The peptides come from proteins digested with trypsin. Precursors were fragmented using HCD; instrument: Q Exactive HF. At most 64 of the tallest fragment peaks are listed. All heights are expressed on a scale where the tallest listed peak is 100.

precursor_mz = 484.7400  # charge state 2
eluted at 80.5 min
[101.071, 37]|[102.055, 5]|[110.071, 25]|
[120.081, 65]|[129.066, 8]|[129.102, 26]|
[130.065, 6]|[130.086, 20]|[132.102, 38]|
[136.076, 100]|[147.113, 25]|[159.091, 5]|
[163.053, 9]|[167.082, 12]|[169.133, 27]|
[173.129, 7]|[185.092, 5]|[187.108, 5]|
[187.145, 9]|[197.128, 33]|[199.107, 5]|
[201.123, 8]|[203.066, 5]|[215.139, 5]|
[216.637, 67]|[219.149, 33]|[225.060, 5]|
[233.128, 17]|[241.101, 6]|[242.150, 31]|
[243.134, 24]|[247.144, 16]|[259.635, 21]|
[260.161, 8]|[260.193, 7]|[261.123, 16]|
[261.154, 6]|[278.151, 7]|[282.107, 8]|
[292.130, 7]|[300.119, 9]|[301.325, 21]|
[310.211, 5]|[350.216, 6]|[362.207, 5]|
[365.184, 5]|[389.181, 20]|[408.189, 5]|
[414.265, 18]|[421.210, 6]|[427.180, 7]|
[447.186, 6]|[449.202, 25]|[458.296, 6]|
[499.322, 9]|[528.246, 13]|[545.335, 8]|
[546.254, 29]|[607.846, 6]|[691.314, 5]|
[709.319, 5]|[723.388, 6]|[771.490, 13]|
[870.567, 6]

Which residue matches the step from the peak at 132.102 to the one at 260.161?
Spacing 128.059 -> glutamine (Q), residue mass 128.059.

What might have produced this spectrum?
FVDSPYQI
How sure: 95%

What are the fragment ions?
imm(Q) at 101.07 | imm(F) at 120.08 | y1+ at 132.10 | imm(Y) at 136.08 | a2+ at 219.15 | y2-H2O+ at 242.15 | y2-NH3+ at 243.13 | b2+ at 247.14 | y2+ at 260.16 | internal DSP-H2O at 282.11 | internal DSP at 300.12 | internal PYQ at 389.18 | a4+ at 421.21 | b4+ at 449.20 | b5-H2O+ at 528.25 | b5+ at 546.25 | b6-H2O+ at 691.31 | b6+ at 709.32

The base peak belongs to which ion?
At m/z 136.076 the ion is imm(Y), which denotes the immonium ion of tyrosine.

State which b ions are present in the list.
b2, b4, b5 and b6.

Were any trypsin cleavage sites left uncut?
No missed sites.

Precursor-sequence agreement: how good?
m/z (calc) = 484.7398; error = +0.4 ppm.